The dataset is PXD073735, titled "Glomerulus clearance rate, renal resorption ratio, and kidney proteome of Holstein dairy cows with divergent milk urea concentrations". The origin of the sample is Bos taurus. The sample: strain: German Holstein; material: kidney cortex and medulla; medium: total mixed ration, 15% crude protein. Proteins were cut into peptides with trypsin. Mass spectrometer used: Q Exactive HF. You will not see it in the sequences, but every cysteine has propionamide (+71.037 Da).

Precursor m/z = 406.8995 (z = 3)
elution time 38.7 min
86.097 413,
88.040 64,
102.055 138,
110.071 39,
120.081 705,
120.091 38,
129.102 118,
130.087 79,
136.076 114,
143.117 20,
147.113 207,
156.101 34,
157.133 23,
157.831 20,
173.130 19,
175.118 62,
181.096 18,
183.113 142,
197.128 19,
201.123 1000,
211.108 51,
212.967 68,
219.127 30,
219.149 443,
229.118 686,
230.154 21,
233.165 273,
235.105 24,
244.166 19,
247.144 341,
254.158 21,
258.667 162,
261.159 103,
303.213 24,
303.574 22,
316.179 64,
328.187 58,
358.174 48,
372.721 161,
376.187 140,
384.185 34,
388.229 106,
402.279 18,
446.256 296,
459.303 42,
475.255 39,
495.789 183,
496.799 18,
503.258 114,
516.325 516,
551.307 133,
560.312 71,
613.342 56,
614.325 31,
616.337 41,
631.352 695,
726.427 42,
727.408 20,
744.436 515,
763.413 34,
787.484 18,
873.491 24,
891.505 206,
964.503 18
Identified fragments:
  86.097 immonium L/I
  88.040 immonium D
  102.055 immonium E
  120.081 immonium F
  129.102 y1-H2O+
  130.087 y1-NH3+
  147.113 y1+
  201.123 a2+
  211.108 b2-H2O+
  219.149 int VF-CO
  229.118 b2+
  230.154 y4++
  233.165 int FL-CO
  247.144 int VF
  258.667 y5++
  261.159 int FL
  303.213 y2+
  316.179 y6++
  328.187 b3+
  358.174 int EVF-H2O
  372.721 y7++
  376.187 int EVF
  402.279 y3+
  446.256 y8++
  459.303 y4+
  475.255 b4+
  495.789 y9++
  516.325 y5+
  551.307 y10-H2O++
  560.312 y10++
  613.342 y6-H2O+
  614.325 y6-NH3+
  631.352 y6+
  726.427 y7-H2O+
  727.408 y7-NH3+
  744.436 y7+
  873.491 y8-H2O+
  891.505 y8+
Suggested sequence: VEVFLDGGVRK [0.99]
PTMs: none
Calculated monoisotopic mass: 1217.6768 Da
Precursor error: -0.1 ppm
Matched intensity: 88%
Bonds covered: 10 of 10
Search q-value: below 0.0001
Protein's organism: Bos taurus
Observed mass: 1217.677 Da
Residues whose order the peaks leave open: none